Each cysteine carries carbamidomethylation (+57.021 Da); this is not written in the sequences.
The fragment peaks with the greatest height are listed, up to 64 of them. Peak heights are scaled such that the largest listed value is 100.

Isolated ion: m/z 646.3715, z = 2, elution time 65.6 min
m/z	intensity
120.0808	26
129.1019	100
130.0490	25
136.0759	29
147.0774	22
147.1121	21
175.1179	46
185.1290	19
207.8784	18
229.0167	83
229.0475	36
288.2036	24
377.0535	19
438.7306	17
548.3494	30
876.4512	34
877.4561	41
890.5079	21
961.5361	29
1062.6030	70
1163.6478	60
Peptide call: KTTANLDLFLR
Certainty: 99%
Precursor mass error: -0.9 ppm; Source protein: Rap guanine nucleotide exchange factor 4 (RAPGEF4, Q8WZA2); Residues: 808-818
Fragment ions: 120.0808 (imm(F)); 175.1179 (y(1)); 288.2036 (y(2)); 548.3494 (y(4)); 890.5079 (y(7)); 961.5361 (y(8)); 1062.6030 (y(9)); 1163.6478 (y(10))

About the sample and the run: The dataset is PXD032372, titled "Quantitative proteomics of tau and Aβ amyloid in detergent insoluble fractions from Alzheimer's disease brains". The biological material was derived from Homo sapiens. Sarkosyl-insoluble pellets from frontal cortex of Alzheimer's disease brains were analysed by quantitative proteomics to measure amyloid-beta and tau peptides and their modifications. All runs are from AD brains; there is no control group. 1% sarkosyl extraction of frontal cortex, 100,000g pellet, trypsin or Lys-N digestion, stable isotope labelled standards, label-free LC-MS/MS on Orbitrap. Sample conditions: material: frontal cortex; clinical group: Alzheimer's disease. Enzymatic digestion was performed using trypsin. Acquired on Orbitrap Eclipse with HCD.